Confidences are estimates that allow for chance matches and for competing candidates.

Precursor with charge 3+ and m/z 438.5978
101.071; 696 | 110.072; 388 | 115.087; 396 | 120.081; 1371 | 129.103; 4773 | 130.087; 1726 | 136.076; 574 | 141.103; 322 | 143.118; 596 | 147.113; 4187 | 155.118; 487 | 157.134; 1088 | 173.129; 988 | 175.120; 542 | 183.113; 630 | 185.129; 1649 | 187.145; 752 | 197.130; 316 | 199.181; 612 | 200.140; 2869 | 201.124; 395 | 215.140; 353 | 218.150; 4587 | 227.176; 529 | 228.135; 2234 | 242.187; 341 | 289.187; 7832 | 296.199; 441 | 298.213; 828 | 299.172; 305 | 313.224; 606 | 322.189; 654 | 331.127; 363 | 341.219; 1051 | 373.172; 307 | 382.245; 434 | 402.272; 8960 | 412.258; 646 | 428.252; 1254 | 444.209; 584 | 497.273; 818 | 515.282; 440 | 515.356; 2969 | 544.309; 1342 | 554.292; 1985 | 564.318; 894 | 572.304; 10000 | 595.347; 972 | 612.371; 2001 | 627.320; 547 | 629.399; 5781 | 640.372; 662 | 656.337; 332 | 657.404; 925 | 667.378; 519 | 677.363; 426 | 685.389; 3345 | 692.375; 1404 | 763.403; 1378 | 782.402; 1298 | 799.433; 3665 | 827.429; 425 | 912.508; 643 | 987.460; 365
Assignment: KLADSGLNIIAAK
Chance of being right: 0.99
Mods: none; Molecular formula: C58H104N16O18; Calculated monoisotopic mass: 1312.7715 Da; Precursor error: +0.1 ppm; Explained intensity: 81%; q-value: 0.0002; Protein's organism: Enterobacter cloacae; Measured neutral mass: 1312.772 Da
Annotation:
m/z 129.103: y1-H2O
m/z 130.087: y1-NH3
m/z 147.113: y1
m/z 157.134: int. LA-CO
m/z 185.129: int. LA
m/z 199.181: int. II-CO
m/z 200.140: y2-H2O
m/z 201.124: y2-NH3
m/z 218.150: y2
m/z 227.176: int. II
m/z 228.135: int. LN
m/z 242.187: b2
m/z 289.187: y3
m/z 296.199: b3-NH3
m/z 298.213: int. IIA
m/z 313.224: b3
m/z 331.127: int. ADSG
m/z 341.219: int. LNI
m/z 373.172: int. DSGL
m/z 402.272: y4
m/z 412.258: int. NIIA
m/z 428.252: b4
m/z 497.273: b5-H2O
m/z 515.282: b5
m/z 515.356: y5
m/z 544.309: a6
m/z 554.292: b6-H2O
m/z 572.304: b6
m/z 612.371: y6-NH3
m/z 629.399: y6
m/z 667.378: b7-H2O
m/z 685.389: b7
m/z 782.402: b8-NH3
m/z 799.433: b8
m/z 912.508: b9

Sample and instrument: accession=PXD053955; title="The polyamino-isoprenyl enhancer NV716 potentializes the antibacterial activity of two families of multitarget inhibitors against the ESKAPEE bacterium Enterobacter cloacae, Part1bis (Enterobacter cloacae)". Species of origin: Enterobacter cloacae. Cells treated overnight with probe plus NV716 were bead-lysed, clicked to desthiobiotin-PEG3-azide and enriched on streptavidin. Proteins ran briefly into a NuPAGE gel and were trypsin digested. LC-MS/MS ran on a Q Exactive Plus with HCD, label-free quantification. Recorded for this sample: strain: ATCC 23355; material: cell lysate; extract: streptavidin enrichment of click-labelled proteins. The peptides result from digestion with trypsin. The instrument in this experiment was Q Exactive Plus. Fragments with a clear isotope pattern were recalculated as singly charged ions.